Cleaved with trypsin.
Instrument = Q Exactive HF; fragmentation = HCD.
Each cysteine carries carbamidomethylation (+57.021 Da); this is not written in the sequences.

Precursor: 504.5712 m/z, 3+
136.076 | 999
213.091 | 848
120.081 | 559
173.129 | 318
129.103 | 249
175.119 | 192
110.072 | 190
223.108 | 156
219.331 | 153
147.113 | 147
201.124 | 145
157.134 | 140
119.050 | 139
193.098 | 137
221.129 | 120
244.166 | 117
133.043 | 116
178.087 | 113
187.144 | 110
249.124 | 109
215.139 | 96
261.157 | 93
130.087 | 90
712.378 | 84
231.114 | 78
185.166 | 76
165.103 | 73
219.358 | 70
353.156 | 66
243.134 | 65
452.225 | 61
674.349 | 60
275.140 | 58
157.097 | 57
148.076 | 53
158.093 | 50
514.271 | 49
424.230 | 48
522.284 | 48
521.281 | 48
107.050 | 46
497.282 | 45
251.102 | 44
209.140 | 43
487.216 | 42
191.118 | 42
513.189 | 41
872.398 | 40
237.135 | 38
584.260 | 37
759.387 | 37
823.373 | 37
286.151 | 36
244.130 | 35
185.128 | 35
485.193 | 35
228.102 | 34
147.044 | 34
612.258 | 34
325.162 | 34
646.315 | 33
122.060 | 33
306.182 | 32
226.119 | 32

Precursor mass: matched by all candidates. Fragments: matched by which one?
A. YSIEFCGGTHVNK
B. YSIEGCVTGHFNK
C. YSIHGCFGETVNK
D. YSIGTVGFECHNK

A, YSIEFCGGTHVNK.

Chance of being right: 99%
Assignments:
- 136.076: immonium Y
- 120.081: immonium F
- 129.103: y1-H2O
- 110.072: immonium H
- 223.108: a2
- 147.113: y1
- 133.043: immonium C(cam)
- 261.157: y2
- 130.087: y1-NH3
- 712.378: y7
- 353.156: int. GGTH
- 452.225: int. THVN
- 497.282: y4
- 251.102: b2
- 872.398: y8
- 244.130: y2-NH3